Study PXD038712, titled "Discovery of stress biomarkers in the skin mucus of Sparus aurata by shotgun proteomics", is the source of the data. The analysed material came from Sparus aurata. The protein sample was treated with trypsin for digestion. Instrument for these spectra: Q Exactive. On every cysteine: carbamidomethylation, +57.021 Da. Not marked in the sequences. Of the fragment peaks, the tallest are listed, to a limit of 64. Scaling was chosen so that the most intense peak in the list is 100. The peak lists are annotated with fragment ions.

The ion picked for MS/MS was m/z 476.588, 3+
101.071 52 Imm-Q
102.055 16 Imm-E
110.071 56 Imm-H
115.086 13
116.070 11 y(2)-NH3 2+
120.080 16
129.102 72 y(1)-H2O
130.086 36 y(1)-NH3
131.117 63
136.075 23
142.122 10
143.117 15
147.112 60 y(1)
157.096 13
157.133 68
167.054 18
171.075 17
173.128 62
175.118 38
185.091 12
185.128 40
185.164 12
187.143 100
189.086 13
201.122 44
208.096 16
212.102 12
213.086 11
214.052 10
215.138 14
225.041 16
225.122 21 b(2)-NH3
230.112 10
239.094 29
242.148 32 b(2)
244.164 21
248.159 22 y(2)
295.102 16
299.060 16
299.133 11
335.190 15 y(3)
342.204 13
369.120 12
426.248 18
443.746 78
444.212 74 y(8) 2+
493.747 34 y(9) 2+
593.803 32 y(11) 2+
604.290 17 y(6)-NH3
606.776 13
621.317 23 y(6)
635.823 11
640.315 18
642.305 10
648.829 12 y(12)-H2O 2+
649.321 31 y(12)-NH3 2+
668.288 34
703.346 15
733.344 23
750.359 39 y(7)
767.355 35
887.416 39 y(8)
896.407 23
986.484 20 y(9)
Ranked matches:
* LQTVVHENATSTK (firm, 99%)
PTMs: none
Chemical formula: C60H102N18O22
Monoisotopic mass: 1426.7416 Da
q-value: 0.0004
Order taken from the database: L1-Q2, T3-V4, N8-T10